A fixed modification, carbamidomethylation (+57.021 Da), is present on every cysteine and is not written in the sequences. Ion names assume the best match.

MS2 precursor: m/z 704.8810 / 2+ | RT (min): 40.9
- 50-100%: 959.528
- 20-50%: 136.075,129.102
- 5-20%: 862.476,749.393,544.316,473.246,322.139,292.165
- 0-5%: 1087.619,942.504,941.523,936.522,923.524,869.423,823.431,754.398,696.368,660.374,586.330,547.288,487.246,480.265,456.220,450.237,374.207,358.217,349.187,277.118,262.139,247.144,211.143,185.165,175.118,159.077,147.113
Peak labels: 959.528 (y8), 136.075 (imm Y), 473.246 (y4), 292.165 (int. YK), 749.393 (y6), 862.476 (y7), 544.316 (y9^2+), 322.139 (b3), 586.330 (y5), 1087.619 (y9), 456.220 (y4-NH3), 374.207 (int. PLY), 942.504 (y8-NH3), 175.118 (y1), 211.143 (int. PL), 480.265 (y8^2+), 547.288 (b5), 823.431 (b7), 450.237 (b4), 696.368 (precursor-NH3^2+), 159.077 (b2), 941.523 (y8-H2O), 936.522 (b8), 349.187 (int. GYK), 660.374 (b6)
Ranked matches:
  TGYKPLYIPSNR | almost certain, 99%
Elemental formula: C65H101N17O18
Calculated mass: 1407.7510 Da
Source protein: Glucosidase 2 subunit beta (PRKCSH, P14314)
Termini: one end was not made by the enzyme

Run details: The sample was sourced from Homo sapiens. Sample conditions: material: retinal pigment epithelium, organelle-enriched fraction; clinical group: early AMD (Minnesota Grading System stage 2). The protease used was trypsin. Mass spectrometer: Orbitrap Fusion Lumos.